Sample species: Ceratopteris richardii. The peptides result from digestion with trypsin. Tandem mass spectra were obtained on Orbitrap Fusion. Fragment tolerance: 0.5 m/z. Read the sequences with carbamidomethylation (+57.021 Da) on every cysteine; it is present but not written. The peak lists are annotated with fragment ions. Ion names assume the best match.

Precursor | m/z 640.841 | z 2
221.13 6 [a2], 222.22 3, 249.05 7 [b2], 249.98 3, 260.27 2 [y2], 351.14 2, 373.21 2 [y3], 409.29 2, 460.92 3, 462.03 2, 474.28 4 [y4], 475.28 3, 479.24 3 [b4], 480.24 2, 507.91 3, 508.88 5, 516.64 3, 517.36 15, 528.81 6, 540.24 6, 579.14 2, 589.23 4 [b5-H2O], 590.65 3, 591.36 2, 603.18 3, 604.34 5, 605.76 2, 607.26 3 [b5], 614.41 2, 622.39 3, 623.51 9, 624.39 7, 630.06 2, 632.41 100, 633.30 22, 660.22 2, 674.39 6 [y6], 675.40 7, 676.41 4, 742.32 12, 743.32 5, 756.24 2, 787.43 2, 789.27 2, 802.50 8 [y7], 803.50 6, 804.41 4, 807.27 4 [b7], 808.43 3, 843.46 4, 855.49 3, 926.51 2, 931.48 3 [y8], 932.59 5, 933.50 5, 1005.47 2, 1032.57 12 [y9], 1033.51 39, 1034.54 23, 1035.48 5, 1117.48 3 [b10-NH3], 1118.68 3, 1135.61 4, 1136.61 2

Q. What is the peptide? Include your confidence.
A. TFTEQAETILK (prob. 99%)

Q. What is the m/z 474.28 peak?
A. At m/z 474.28: y4, corresponding to the last 4 residues (TILK), charge 1+.

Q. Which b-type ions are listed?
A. b2, b4, b5 and b7.